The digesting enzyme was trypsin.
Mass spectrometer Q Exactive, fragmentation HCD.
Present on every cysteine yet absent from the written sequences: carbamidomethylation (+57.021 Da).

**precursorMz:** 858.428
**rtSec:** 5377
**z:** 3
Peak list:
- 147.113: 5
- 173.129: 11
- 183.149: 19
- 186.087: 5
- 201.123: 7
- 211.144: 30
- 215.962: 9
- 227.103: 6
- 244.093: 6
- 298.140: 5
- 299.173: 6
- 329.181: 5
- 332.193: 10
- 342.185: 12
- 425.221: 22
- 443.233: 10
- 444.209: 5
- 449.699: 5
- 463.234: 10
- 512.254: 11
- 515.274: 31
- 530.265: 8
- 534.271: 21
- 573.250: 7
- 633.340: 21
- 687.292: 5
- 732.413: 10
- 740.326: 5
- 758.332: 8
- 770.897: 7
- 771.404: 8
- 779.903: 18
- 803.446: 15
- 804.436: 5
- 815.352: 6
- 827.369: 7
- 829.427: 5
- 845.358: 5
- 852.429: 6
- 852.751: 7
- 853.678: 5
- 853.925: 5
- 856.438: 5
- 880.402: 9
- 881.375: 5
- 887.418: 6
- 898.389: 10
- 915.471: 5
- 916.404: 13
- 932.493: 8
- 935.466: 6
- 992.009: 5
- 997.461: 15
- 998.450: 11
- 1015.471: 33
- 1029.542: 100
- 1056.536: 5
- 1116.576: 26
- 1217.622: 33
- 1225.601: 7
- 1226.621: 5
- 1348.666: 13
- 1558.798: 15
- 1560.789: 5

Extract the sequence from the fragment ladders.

Precursor m/z 858.428, charge 3+, neutral mass 2572.262 Da.

Here is the y series, read from the C-terminus and starting from water plus a proton (19.018):
y1 147.113: +128.095 = K
y3 332.193: +185.080 = maybe A + N, or G + Q; order not shown
y4 463.234: +131.041 = M
y5 534.271: +71.037 = A
y6 633.340: +99.069 = V
y7 732.413: +99.073 = V
y8 803.446: +71.033 = A
y9 932.493: +129.047 = E
y10 1029.542: +97.049 = P
y11 1116.576: +87.034 = S
y12 1217.622: +101.046 = T
y13 1348.666: +131.044 = M
y15 1558.798: +210.132 = maybe L/I + P; order not shown
Final y -> MH+: 1014.47 = an unassigned stretch

The b-ion series, read from the N-terminus, with a start of 1.007 (one proton):
b2 201.123: +200.116 = maybe L/I + S, or T + V; order not shown
b3 329.181: +128.058 = Q
b4 444.209: +115.028 = D
b5 573.250: +129.041 = E
b7 758.332: +185.082 = maybe A + N, or G + Q; order not shown
b8 845.358: +87.026 = S
b9 916.404: +71.046 = A
b10 1015.471: +99.067 = V
b12 1225.601: +210.130 = maybe L/I + P; order not shown

These steps get as far as {200.116}QDE{185.082}SAV{210.130}MTSPEAVVAM{185.080}K, leaving the gaps open.

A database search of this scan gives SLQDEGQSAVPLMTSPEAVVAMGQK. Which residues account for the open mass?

200.116 = SL (calculated 200.116)
185.082 = GQ (calculated 185.080)
210.130 = PL (calculated 210.137)
185.080 = GQ (calculated 185.080)
Total: 2572.251 Da calculated, 2572.262 Da from the precursor.

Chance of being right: 0.99
Peak labels: y1+ (147.113), a2+ (173.129), internal PL-CO (183.149), internal GQ (186.087), b2+ (201.123), internal PL (211.144), internal PE (227.103), internal QD (244.093), internal PEA (298.140), b3+ (329.181), y3+ (332.193), internal PLM (342.185), internal PLMT (443.233), b4+ (444.209), y4+ (463.234), y10++ (515.274), internal PLMTS (530.265), y5+ (534.271), b5+ (573.250), y6+ (633.340), y7+ (732.413), b7-H2O+ (740.326), b7+ (758.332), y15-H2O++ (770.897), y15-H2O++ M+1 (771.404), y15++ (779.903), y8+ (803.446), b8+ (845.358), prec-H2O+++ (852.429), prec-NH3+++ (852.751), y17-NH3++ (856.438), b9-H2O+ (898.389), b9+ (916.404), y9+ (932.493), y20-H2O++ (992.009), b10-H2O+ (997.461), b10-NH3+ (998.450), b10+ (1015.471), y10+ (1029.542), y21-H2O++ (1056.536), y11+ (1116.576), y12+ (1217.622), b12+ (1225.601), y13+ (1348.666), y15+ (1558.798)